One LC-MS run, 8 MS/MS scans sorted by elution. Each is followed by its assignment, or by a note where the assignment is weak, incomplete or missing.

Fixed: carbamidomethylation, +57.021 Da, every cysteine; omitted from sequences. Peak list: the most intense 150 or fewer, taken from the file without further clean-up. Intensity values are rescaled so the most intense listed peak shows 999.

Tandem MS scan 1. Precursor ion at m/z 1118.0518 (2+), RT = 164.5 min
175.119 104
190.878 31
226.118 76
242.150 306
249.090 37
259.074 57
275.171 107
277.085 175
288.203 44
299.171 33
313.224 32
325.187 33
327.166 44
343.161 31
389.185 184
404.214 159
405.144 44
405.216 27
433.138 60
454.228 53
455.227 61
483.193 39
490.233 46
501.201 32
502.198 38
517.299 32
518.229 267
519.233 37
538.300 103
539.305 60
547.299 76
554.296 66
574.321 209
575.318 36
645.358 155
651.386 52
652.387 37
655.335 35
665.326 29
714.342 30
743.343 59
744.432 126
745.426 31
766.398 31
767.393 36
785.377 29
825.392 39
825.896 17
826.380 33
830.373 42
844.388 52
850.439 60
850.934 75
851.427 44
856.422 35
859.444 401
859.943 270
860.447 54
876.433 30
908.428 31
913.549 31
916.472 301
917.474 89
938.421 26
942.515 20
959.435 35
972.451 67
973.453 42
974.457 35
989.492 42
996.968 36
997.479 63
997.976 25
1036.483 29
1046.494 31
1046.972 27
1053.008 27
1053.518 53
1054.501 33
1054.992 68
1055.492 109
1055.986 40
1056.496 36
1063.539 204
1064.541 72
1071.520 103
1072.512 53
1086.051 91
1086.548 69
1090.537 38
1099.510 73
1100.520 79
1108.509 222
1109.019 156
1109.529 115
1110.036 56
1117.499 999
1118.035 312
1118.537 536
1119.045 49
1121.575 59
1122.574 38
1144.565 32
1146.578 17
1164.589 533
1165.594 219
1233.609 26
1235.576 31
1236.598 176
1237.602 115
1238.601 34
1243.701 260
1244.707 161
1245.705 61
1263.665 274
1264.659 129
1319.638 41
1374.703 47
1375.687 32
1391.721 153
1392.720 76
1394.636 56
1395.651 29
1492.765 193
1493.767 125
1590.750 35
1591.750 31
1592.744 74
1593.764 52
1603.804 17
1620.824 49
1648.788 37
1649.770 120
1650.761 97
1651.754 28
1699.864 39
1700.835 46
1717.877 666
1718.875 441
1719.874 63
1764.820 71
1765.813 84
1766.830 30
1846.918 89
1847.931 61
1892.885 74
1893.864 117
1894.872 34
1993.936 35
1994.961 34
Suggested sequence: no reliable match
Measured neutral mass: 2234.089 Da

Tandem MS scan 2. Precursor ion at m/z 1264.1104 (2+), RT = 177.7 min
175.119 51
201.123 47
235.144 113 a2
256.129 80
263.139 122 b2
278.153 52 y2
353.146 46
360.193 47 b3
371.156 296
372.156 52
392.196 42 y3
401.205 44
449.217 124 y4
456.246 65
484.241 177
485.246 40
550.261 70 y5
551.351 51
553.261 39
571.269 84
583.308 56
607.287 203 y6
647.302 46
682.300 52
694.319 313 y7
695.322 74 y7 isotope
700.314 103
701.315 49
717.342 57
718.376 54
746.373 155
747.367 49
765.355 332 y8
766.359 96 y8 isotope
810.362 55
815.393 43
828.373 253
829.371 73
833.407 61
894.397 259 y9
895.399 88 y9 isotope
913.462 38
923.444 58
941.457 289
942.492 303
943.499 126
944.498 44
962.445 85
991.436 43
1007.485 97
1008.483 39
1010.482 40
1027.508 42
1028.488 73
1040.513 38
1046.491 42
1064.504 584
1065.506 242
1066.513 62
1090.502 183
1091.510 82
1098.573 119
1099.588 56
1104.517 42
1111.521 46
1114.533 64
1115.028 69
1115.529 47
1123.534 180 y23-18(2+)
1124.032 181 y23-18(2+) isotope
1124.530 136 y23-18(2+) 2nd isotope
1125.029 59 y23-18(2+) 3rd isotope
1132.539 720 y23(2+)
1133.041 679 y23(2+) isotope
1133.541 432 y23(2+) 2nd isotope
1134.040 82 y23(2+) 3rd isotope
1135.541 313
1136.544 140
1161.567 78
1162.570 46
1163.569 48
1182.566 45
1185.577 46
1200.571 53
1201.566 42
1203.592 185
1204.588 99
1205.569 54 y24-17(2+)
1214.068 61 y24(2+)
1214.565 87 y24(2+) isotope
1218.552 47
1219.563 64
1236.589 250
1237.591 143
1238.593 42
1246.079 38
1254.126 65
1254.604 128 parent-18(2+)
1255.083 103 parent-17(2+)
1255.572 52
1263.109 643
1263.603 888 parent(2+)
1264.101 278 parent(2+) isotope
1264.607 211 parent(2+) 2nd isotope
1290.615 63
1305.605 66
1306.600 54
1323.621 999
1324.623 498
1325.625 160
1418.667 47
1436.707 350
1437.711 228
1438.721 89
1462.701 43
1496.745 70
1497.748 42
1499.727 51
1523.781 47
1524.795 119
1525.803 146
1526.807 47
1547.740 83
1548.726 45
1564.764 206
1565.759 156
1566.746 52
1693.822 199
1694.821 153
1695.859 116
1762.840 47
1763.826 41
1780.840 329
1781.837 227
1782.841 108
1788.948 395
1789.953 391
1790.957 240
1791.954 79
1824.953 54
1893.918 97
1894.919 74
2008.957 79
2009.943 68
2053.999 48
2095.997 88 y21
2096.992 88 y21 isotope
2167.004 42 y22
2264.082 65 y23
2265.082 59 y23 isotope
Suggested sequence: VYPAADLSEQ(deam)ISTAGKEASGTGNMK isolated at M+1 (confidence 90%)
PTMs: deamidation on Q10
Calculated mass: 2525.1955 Da
Measured neutral mass: 2526.206 Da (M+1 peak)
Order taken from the database: A5-K16, M24-K25

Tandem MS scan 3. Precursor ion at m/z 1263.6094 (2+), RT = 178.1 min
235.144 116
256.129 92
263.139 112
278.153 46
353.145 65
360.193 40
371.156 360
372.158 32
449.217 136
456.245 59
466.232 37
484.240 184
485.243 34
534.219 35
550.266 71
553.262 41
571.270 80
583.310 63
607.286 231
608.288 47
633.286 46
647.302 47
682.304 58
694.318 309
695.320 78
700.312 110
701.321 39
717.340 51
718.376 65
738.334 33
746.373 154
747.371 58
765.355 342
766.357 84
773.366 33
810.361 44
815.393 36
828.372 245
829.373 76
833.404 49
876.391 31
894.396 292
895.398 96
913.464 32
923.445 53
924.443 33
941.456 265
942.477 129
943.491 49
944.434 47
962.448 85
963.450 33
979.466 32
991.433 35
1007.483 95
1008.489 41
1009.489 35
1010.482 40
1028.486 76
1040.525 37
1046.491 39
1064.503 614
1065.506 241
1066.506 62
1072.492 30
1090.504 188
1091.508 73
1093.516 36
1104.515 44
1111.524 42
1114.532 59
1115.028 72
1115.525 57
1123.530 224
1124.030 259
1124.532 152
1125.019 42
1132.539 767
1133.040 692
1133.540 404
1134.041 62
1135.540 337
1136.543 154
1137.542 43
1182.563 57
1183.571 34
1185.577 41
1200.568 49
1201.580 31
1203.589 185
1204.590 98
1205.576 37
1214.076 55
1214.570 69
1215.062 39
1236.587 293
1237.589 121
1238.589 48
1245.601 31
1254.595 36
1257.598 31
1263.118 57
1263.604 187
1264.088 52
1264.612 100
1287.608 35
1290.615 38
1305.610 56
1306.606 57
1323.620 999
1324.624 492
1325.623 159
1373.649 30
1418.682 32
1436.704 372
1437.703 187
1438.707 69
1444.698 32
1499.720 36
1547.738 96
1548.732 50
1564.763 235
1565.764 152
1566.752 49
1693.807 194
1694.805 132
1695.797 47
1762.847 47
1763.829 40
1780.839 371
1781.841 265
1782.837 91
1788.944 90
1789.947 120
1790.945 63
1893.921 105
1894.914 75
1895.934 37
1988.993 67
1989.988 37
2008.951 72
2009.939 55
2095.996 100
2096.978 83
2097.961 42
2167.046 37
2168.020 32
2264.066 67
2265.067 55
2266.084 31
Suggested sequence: unknown
Measured neutral mass: 2525.204 Da

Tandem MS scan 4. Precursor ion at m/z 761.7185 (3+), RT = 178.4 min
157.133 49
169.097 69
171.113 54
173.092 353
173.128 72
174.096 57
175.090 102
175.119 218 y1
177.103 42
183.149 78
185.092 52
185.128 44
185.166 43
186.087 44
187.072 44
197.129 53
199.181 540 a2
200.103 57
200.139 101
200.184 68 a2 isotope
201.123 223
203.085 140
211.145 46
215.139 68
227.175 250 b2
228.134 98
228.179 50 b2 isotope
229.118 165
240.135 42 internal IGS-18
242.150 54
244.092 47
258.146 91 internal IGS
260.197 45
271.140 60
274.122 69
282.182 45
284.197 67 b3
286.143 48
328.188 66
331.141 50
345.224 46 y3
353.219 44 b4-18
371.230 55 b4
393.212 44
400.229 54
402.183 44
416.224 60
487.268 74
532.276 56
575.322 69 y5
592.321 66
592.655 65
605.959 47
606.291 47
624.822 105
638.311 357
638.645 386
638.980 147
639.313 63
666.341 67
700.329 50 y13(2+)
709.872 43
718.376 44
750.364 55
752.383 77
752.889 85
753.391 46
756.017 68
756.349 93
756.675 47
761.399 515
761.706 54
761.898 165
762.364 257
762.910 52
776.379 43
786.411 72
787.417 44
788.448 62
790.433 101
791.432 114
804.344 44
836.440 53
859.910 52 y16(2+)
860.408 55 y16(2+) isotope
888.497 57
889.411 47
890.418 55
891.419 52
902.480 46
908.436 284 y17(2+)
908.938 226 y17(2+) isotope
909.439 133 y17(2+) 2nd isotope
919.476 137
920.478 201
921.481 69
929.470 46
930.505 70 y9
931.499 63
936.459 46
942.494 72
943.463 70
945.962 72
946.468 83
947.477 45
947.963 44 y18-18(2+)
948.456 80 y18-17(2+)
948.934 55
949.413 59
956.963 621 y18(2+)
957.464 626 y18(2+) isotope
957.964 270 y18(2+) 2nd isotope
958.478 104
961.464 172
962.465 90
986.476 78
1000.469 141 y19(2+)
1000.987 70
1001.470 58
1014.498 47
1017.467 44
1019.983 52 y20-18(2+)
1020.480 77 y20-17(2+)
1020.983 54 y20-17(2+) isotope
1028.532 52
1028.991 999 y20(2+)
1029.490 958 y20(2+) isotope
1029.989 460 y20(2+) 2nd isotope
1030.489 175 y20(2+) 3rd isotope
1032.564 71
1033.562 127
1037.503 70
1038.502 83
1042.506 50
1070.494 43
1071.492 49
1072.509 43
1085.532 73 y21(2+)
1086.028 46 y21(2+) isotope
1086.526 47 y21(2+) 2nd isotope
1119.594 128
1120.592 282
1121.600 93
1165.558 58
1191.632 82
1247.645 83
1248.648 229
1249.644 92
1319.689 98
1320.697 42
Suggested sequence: LIGSPPGYVGFNEGGQLTEAVR and a sodium ion in place of a proton (+21.982 Da), position not fixed by the fragments (confidence 90%)
Measured neutral mass: 2282.134 Da

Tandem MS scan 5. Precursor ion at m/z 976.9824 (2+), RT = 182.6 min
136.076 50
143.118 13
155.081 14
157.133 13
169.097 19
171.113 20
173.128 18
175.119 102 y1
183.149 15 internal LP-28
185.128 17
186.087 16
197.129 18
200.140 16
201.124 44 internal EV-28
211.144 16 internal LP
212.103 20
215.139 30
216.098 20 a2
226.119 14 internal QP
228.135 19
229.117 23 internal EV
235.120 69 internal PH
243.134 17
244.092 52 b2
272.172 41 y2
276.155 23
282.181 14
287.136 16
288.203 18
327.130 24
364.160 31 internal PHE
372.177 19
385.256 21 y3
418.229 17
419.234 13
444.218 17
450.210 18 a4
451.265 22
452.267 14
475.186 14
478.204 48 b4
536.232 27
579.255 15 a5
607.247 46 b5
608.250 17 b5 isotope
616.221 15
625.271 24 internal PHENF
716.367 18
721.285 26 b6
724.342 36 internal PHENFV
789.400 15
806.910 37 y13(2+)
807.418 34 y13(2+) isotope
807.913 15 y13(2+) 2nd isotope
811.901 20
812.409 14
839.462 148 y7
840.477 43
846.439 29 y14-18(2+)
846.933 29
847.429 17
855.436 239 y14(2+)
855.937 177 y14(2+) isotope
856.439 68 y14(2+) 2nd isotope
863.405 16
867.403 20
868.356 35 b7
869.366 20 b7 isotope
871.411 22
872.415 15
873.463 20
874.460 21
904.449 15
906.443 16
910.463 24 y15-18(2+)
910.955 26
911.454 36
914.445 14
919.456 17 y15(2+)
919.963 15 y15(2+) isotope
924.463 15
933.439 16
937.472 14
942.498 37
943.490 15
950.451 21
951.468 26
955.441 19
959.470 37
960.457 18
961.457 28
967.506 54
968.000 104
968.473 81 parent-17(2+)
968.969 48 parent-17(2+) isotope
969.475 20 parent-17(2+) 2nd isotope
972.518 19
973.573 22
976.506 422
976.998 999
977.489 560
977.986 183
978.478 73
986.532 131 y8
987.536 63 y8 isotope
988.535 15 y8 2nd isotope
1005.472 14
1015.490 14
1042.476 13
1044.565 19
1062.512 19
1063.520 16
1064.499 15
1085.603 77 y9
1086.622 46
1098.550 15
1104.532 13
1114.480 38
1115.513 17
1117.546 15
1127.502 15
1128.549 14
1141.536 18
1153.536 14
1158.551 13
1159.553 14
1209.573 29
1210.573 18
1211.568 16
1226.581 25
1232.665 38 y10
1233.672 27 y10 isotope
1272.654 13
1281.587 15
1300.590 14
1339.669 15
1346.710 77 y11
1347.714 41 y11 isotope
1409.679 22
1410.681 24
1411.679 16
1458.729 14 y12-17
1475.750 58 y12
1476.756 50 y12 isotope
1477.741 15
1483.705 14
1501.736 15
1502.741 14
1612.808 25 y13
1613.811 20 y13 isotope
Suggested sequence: DQPHENFVFPEEVLPR (confidence 99%)
PTMs: none
Calculated mass: 1951.9428 Da
Measured neutral mass: 1951.950 Da
Order taken from the database: P10-V13

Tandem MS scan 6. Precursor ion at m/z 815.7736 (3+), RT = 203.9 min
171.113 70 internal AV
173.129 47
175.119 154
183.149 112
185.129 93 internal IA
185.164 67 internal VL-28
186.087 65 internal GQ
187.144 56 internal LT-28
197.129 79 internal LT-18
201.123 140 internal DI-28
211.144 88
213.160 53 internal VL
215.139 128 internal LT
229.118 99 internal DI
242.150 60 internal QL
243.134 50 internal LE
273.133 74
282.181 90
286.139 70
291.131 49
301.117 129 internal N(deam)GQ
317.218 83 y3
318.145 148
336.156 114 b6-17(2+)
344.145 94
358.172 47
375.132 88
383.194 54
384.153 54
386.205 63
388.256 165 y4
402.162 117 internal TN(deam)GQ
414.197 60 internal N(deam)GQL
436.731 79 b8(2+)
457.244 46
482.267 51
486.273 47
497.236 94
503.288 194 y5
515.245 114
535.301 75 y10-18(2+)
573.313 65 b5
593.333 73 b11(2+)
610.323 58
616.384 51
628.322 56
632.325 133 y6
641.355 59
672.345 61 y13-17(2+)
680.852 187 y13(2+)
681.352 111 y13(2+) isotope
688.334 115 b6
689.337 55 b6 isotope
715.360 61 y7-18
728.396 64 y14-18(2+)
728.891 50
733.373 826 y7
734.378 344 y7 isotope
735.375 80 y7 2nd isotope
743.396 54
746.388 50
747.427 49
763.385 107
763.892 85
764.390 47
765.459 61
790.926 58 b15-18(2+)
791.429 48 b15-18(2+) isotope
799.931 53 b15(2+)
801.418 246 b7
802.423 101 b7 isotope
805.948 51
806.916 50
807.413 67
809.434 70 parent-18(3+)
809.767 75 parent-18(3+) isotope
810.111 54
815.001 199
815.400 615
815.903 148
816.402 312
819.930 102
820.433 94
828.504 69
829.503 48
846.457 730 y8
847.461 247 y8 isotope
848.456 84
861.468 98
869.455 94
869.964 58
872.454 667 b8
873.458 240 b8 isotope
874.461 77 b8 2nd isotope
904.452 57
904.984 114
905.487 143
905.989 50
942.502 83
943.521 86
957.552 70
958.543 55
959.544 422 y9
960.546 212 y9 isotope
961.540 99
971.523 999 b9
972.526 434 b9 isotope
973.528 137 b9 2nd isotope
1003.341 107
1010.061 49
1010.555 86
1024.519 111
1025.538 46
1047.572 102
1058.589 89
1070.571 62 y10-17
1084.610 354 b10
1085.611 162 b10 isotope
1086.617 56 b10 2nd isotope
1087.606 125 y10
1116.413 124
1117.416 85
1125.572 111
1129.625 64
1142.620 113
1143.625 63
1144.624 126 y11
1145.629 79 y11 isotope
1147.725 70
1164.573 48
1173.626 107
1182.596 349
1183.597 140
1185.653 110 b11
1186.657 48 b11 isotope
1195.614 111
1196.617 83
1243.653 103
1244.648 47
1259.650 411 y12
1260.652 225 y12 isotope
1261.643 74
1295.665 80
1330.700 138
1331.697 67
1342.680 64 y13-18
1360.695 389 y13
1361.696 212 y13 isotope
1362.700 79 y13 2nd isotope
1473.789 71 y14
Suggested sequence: KAMLEDIAVLTN(deam)GQLITEDAGLK isolated at M+1 (confidence 90%)
PTMs: deamidation on N12
Calculated mass: 2443.2880 Da
Measured neutral mass: 2444.299 Da (M+1 peak)
Order taken from the database: K1-E5, G21-K23

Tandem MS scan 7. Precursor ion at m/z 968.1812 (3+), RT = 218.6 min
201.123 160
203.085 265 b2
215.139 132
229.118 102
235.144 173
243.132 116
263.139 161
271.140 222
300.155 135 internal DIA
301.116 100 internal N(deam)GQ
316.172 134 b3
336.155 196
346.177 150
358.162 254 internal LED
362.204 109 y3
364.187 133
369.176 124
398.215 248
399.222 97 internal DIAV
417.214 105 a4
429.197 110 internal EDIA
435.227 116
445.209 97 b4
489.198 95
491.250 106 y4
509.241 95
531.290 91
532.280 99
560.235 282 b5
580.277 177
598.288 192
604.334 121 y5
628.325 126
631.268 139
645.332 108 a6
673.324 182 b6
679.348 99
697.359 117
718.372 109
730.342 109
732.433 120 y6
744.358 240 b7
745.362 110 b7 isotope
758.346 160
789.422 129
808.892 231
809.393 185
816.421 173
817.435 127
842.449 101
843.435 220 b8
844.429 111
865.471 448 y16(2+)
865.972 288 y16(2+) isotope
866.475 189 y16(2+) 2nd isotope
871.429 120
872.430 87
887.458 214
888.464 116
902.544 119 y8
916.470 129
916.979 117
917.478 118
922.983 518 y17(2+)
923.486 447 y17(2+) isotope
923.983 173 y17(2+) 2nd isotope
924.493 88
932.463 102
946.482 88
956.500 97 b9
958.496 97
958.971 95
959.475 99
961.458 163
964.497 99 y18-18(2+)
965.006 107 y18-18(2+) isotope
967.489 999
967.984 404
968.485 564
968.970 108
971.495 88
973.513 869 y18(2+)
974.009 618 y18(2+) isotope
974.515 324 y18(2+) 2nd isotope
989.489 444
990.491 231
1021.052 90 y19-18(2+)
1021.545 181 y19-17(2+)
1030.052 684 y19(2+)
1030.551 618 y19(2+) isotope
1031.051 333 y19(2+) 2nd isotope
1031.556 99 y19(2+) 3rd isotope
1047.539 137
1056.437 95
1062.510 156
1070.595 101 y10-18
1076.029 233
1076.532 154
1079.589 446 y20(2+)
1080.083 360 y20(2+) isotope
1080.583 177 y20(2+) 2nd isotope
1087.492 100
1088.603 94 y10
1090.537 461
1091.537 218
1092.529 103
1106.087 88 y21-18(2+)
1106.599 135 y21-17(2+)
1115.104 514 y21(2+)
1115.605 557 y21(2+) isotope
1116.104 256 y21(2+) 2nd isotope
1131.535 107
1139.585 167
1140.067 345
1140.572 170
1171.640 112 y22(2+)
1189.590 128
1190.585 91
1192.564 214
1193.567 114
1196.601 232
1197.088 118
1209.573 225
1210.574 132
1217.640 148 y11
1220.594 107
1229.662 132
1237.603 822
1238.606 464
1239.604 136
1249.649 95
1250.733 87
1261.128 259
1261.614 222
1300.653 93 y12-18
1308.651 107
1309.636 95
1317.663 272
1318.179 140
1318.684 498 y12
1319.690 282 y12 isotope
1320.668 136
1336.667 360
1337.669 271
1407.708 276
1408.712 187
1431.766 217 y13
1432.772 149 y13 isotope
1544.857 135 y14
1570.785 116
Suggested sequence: AMLEDIAVLTN(deam)GQLITEDAGLKLENTK isolated at M+1 (confidence 90%)
PTMs: deamidation on N11
Calculated mass: 2900.5053 Da
Measured neutral mass: 2901.522 Da (M+1 peak)
Order taken from the database: A1-M2, G12-Q13, D18-A19, G20-L21, N25-K27

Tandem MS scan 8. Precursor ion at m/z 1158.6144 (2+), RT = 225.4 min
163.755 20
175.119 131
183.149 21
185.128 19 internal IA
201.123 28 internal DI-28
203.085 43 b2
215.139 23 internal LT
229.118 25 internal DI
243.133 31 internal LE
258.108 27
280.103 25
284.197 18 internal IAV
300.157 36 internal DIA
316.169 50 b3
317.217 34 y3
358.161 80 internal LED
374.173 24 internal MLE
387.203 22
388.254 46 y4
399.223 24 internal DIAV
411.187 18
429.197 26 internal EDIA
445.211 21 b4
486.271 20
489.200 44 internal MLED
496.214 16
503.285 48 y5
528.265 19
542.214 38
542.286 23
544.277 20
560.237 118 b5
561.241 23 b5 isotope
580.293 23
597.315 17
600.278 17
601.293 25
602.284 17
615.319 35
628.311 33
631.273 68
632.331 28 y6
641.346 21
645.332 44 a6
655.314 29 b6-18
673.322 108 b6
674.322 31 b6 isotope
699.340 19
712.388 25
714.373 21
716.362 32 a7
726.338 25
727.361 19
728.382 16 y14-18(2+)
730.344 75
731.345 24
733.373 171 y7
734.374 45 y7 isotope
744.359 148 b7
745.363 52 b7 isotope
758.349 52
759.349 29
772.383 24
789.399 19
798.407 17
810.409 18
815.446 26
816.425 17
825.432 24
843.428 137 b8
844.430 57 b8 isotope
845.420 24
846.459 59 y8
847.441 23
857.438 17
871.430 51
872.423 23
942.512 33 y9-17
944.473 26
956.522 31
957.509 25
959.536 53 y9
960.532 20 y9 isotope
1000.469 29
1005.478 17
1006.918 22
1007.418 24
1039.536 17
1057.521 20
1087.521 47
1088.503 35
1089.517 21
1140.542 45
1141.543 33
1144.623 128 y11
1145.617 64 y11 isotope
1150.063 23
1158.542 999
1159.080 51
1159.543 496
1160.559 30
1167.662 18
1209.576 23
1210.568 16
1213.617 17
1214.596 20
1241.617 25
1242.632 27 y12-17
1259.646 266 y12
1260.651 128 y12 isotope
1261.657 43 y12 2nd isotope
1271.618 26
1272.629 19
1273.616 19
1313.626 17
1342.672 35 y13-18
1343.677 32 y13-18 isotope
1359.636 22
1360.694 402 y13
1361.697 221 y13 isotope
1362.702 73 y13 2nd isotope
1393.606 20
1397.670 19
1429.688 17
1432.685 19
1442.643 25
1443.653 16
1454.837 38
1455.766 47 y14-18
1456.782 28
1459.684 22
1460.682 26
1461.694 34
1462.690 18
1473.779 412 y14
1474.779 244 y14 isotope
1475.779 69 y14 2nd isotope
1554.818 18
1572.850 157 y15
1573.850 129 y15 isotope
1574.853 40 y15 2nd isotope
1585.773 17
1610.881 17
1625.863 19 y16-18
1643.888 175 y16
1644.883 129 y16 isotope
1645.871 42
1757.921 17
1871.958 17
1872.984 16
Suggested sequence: AMLEDIAVLTN(deam)GQLITEDAGLK (confidence 90%)
PTMs: deamidation on N11
Calculated mass: 2315.1930 Da
Measured neutral mass: 2315.214 Da
Order taken from the database: A1-M2, G12-Q13, G20-K22

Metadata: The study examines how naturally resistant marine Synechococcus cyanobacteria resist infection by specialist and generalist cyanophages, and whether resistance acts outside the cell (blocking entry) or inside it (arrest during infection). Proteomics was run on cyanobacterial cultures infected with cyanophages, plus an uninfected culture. The sample: organism: Synechococcus; treatment: cyanophage infection. Proteolytic enzyme: trypsin. Run on Q Exactive, fragmented with HCD.